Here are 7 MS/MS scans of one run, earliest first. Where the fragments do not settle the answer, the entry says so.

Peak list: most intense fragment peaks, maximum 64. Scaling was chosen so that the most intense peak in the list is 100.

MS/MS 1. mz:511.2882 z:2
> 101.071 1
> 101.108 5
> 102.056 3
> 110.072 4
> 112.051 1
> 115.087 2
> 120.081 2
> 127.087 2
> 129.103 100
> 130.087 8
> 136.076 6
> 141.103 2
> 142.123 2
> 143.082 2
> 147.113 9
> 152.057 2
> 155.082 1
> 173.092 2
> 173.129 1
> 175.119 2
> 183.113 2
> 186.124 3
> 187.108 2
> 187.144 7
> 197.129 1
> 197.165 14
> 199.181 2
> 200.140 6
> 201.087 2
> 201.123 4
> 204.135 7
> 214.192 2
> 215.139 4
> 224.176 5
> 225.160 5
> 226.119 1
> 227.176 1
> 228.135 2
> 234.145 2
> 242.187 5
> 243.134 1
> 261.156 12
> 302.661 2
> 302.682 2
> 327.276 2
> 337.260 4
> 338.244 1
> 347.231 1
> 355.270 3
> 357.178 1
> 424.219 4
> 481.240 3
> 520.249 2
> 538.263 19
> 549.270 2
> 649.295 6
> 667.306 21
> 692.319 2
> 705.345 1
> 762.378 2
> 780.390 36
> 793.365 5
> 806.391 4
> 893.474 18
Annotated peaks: 129.103 (y(1)-H2O); 780.390 (y(6)); 667.306 (y(5)); 538.263 (y(4)); 893.474 (y(7)); 261.156 (y(2)); 147.113 (y(1)); 130.087 (y(1)-NH3); 649.295 (y(5)-H2O); 136.076 (Y immonium); 242.187 (b(2)); 101.108 (a(1)); 224.176 (b(2)-H2O); 225.160 (b(2)-NH3); 215.139 (int(LE-CO)); 424.219 (y(3)); 337.260 (b(3)-H2O); 355.270 (b(3)); 102.056 (E immonium); 199.181 (int(LL-CO)); 214.192 (a(2)); 762.378 (y(6)-H2O); 327.276 (a(3)); 520.249 (y(4)-H2O); 234.145 (b(4)-NH3(2+)); 357.178 (int(LEN)); 243.134 (int(LE)); 338.244 (b(3)-NH3); 227.176 (int(LL))
Best hit: KLLENYNK
How sure: 0.99
Runners-up: none found
Modified residues: none
Monoisotopic mass: 1020.5604 Da

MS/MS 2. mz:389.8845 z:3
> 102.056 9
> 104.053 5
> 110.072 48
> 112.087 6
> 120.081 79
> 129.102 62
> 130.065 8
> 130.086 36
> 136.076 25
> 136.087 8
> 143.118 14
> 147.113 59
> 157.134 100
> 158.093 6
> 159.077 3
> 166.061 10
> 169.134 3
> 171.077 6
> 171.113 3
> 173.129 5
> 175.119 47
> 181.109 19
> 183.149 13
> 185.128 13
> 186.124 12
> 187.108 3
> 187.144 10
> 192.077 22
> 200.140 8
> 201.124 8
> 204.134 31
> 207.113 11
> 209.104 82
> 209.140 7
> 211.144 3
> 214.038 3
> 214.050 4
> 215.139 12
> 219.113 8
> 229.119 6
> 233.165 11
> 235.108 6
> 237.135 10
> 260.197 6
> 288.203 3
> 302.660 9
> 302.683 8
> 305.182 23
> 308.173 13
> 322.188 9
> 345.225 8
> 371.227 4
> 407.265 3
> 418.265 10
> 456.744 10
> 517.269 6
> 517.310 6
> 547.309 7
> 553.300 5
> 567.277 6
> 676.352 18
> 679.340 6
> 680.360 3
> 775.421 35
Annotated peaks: no ion series assigned
Best hit: none found

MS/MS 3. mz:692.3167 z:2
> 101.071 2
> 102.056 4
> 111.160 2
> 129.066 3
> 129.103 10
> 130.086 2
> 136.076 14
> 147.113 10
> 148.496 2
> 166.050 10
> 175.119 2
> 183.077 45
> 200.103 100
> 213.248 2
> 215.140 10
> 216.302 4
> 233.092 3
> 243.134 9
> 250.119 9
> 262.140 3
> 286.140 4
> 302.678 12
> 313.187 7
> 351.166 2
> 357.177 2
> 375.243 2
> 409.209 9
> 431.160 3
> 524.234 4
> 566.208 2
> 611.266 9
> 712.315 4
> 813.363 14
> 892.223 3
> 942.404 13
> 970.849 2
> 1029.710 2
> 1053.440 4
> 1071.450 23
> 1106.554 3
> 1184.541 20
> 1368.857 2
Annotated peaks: 200.103 (b(2)); 183.077 (b(2)-NH3); 1071.450 (y(9)); 1184.541 (y(10)); 813.363 (y(7)); 942.404 (y(8)); 129.103 (y(1)-H2O); 215.140 (int(IE-CO)); 147.113 (y(1)); 243.134 (int(IE)); 409.209 (y(3)); 313.187 (b(3)); 712.315 (y(6)); 102.056 (E immonium); 1053.440 (y(9)-H2O); 262.140 (y(2)); 130.086 (y(1)-NH3); 101.071 (Q immonium)
Best hit: AQIEETSSEFDK
How sure: 0.99
Runners-up: none found
Modified residues: none
Monoisotopic mass: 1382.6202 Da

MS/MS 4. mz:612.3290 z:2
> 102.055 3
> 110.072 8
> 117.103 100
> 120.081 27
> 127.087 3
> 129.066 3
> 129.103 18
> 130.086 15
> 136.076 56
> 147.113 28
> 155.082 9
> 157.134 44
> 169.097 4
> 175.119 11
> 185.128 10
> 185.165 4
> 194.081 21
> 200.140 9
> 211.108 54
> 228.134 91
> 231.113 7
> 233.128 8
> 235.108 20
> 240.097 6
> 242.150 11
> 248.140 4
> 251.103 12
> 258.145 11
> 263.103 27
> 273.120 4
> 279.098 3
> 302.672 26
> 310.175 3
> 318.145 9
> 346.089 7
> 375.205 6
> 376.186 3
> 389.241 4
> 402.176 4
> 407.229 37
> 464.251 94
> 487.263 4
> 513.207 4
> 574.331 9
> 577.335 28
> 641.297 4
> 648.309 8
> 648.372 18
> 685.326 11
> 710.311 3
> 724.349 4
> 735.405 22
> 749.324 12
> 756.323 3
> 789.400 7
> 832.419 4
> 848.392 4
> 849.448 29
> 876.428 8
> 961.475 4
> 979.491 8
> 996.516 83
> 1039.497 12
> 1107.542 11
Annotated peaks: 464.251 (y(4)); 228.134 (b(2)); 996.516 (y(9)); 136.076 (Y immonium); 211.108 (b(2)-NH3); 157.134 (int(AI-CO)); 407.229 (y(3)); 849.448 (y(8)); 147.113 (y(1)); 577.335 (y(5)); 120.081 (F immonium); 735.405 (y(7)); 129.103 (y(1)-H2O); 648.372 (y(6)); 130.086 (y(1)-NH3); 1107.542 (y(10)-NH3); 242.150 (int(AIG)); 185.128 (int(AI)); 200.140 (a(2)); 155.082 (int(GP)); 318.145 (int(GPY)); 979.491 (y(9)-NH3); 375.205 (b(3)); 273.120 (int(NSA)); 832.419 (y(8)-NH3); 310.175 (y(2)); 127.087 (int(GP-CO))
Best hit: VQFNSAIGPYK
How sure: 0.99
Runners-up: none found
Modified residues: none
Monoisotopic mass: 1222.6346 Da

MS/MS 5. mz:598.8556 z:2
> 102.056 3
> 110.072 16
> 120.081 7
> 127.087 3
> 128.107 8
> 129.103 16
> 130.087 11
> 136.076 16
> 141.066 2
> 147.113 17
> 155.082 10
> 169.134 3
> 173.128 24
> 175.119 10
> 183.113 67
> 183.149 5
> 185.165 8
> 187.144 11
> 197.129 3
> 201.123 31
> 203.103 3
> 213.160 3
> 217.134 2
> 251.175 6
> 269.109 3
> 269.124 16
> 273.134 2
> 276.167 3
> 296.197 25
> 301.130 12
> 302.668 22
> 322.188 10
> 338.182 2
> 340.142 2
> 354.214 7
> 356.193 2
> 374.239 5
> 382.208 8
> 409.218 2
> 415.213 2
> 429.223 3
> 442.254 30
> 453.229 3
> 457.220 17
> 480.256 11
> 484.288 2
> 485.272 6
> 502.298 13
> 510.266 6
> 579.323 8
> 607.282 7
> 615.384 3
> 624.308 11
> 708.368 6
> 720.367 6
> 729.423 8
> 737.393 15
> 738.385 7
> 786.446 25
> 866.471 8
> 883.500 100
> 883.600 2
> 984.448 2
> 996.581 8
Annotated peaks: no ion series assigned
Best hit: unidentified

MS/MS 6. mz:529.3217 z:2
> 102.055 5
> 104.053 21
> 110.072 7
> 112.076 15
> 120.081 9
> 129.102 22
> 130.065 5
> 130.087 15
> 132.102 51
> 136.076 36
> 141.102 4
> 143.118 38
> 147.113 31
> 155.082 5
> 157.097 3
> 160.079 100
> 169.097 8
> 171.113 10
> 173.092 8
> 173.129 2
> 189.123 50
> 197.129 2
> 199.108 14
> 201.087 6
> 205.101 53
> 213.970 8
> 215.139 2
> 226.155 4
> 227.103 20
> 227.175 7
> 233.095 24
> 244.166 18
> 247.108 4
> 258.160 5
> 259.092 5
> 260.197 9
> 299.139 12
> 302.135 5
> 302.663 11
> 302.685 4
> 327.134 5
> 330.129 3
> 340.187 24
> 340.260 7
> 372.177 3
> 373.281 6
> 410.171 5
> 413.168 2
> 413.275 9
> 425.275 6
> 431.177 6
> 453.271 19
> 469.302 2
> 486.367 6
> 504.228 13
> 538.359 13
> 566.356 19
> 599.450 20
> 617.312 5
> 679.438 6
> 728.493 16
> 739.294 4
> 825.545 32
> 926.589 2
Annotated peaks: 205.101 (a(2)); 825.545 (y(7)); 147.113 (y(1)); 340.187 (int(PEL)); 233.095 (b(2)); 129.102 (y(1)-H2O); 104.053 (M immonium); 599.450 (y(5)); 453.271 (int(PELL)); 566.356 (int(PELLL)); 728.493 (y(6)); 130.087 (y(1)-NH3); 260.197 (y(2)); 413.275 (y(7)(2+)); 340.260 (int(LLL)); 486.367 (y(4)); 679.438 (int(PELLLI)); 373.281 (y(3)); 102.055 (E immonium); 926.589 (y(8)); 469.302 (int(ELLL))
Best hit: MTPELLLIK
How sure: 0.99
Runners-up: none found
Modified residues: none
Monoisotopic mass: 1056.6253 Da

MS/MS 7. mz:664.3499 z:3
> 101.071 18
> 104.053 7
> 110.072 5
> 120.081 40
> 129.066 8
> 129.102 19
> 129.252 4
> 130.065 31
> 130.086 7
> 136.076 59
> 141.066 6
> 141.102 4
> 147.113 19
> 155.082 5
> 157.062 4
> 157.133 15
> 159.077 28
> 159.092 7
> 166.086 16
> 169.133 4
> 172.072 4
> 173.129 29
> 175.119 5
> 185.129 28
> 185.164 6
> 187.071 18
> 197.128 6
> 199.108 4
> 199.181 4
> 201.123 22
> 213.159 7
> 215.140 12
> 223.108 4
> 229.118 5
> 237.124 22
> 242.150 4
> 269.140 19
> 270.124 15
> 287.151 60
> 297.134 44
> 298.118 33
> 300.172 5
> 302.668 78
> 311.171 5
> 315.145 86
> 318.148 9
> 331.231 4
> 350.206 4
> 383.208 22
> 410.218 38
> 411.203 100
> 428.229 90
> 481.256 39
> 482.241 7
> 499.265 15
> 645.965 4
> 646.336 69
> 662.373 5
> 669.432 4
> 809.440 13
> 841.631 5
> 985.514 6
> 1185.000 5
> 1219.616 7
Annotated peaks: no ion series assigned
Best hit: no confident match

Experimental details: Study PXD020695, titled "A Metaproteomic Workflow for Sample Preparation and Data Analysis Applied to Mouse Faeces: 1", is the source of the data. Proteins were cut into peptides with trypsin. Instrument: Q Exactive HF; fragmentation: HCD.